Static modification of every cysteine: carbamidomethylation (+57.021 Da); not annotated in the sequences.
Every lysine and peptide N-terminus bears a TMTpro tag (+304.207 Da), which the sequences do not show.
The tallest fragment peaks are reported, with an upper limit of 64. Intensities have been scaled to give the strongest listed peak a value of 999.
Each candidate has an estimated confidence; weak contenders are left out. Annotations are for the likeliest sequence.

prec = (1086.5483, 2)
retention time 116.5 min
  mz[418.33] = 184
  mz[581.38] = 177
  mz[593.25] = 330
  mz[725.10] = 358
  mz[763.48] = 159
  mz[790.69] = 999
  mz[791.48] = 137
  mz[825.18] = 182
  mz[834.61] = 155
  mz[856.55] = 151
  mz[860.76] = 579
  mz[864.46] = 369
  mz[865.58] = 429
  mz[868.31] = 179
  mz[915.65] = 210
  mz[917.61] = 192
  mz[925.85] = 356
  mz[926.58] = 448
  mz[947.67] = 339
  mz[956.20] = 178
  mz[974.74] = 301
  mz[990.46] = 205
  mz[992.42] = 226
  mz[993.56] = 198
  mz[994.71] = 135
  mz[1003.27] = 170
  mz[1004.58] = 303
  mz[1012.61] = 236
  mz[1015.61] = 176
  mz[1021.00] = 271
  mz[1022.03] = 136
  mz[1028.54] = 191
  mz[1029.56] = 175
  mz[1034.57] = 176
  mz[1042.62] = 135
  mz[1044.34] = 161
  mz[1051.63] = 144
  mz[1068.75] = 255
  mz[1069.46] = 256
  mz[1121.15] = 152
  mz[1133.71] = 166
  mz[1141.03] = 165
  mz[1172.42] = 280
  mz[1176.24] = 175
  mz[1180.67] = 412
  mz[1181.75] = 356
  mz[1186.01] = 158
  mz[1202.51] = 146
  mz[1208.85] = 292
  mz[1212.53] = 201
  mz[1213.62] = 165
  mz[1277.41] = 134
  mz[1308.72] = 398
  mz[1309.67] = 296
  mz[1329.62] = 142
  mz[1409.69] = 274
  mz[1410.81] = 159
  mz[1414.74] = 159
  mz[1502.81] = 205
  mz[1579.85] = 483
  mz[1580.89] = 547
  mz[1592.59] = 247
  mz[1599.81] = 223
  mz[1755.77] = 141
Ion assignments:
1580.89: b11 13C
1579.85: b11
1180.67: b7
1308.72: b8
864.46: y9
1181.75: b7 13C
593.25: y6
1309.67: b8 13C
1409.69: b9
992.42: y10
418.33: b1
581.38: b2
1410.81: b9 13C
763.48: y8
Leading candidate: IYPEEMIQTGISAIDGM
Estimated probability: 0.75
Neutral mass: 2171.082 Da

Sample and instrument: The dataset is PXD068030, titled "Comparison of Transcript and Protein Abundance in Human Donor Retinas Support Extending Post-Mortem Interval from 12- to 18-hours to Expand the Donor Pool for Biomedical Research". Sample species: Homo sapiens. The sample: material: retina (macular punch inferior to fovea); mixed in multiplex: post-mortem interval 12 h and 18 h, 7 donors; fraction: high pH fraction 26% acetonitrile. For digestion, trypsin was used. The fragmentation method was CID, and the measurements were made on Orbitrap Eclipse. Fragment tolerance: 0.5 m/z.